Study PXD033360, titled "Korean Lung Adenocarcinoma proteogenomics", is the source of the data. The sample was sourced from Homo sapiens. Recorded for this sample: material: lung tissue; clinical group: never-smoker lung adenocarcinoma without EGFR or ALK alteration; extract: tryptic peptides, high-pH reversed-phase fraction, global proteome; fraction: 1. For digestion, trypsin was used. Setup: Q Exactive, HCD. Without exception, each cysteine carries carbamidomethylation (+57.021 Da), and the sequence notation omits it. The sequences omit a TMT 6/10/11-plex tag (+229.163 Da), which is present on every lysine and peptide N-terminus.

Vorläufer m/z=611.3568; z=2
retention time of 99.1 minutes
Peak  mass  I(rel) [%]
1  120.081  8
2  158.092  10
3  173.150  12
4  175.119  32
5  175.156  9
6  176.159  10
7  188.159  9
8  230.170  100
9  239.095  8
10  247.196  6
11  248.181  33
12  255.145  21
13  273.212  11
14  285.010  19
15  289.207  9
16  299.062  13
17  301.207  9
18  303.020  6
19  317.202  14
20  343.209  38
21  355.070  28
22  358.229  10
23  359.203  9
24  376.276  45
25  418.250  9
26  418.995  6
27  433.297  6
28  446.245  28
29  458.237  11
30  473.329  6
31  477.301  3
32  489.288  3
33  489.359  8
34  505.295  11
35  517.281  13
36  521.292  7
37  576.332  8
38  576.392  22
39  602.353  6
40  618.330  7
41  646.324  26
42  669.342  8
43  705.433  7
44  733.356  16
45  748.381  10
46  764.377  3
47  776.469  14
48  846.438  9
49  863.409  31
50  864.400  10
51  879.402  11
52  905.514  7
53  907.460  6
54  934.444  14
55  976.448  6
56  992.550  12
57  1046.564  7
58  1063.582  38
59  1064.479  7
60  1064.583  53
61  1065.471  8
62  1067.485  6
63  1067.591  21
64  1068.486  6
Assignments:
y1 +K: 376.276
y2 +L: 489.359
y3 +S: 576.392
y4 +E: 705.433
y5 +A: 776.469
y6 +E: 905.514
b1 +S: 317.202
b2 +E: 446.245
b3 +A: 517.281
b4 +E: 646.324
b5 +S: 733.356
b6 +L: 846.438
a1: 289.207
a2: 418.250
a3: 489.288
a4: 618.330
precursor-H2O++: 602.353
intact tag: 230.170
First choice: SEAESLK - 99%
Mods: only the fixed ones
Monoisotopic mass: 1220.7018 Da
Precursor error: -2.3 ppm
Share of listed intensity explained: 36%
Bonds covered: 6 of 6
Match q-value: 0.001
Source protein: Guanine nucleotide-binding protein subunit beta-5 (GNB5, O14775)
Protein positions: 59-65
Organism: Homo sapiens
Observed mass: 1220.699 Da
Stretches of unproven order: none